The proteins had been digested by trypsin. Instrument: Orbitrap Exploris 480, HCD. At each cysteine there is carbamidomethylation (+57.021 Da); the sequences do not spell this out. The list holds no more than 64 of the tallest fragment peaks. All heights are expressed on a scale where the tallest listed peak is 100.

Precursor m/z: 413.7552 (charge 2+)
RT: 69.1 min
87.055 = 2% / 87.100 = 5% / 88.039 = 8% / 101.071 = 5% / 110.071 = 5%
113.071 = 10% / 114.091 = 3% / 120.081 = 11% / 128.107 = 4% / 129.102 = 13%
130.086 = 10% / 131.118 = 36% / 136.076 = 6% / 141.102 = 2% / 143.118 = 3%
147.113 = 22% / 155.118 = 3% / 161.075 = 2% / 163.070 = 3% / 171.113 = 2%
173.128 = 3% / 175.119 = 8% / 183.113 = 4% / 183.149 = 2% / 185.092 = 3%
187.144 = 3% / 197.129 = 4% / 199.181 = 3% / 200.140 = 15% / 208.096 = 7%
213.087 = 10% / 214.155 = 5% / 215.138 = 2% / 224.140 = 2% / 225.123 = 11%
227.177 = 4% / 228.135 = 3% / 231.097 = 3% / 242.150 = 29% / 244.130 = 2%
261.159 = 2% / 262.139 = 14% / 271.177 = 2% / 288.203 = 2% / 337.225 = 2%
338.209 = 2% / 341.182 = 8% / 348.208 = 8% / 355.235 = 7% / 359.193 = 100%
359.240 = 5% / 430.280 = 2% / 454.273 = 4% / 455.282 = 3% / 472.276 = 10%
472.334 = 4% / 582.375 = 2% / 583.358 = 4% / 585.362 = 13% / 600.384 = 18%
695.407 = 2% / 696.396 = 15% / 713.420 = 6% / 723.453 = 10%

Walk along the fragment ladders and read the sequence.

Precursor neutral mass is 825.496 Da (m/z 413.7552, charge state 2+).

Starting from water plus a proton (19.018), the y series reads from the C-terminus:
y1 147.113: +128.095 = K
y2 262.139: +115.026 = D
y3 359.193: +97.054 = P
y4 472.276: +113.083 = L/I
y5 585.362: +113.086 = L/I
y6 713.420: +128.058 = Q
Remainder from the last y ion to MH+: 113.08 = L/I

Beginning at a proton (1.007), read the b ions from the N-terminus:
b2 242.150: +241.143 = perhaps L/I + Q (order unknown)
b3 355.235: +113.085 = L/I

LQLLPDK, calculated mass 825.496 Da, is the peptide that was matched. The ladders do not distinguish L from I.

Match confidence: secure
Fragment assignments: y1 147.113, y2 262.139, y3 359.193, y4 472.276, y5 585.362, y6 713.420, b2 242.150, b3 355.235, y1-18 129.102, y1-17 130.086, y2-18 244.130, y3-18 341.182, y6-18 695.407, y6-17 696.396, y6-18^2 348.208, b2-18 224.140, b2-17 225.123, b3-18 337.225, b3-17 338.209, a2 214.155, internal-PD-28 185.092, internal-LL-28 199.181, internal-PD 213.087, internal-LL 227.177, imm D 88.039, imm Q 101.071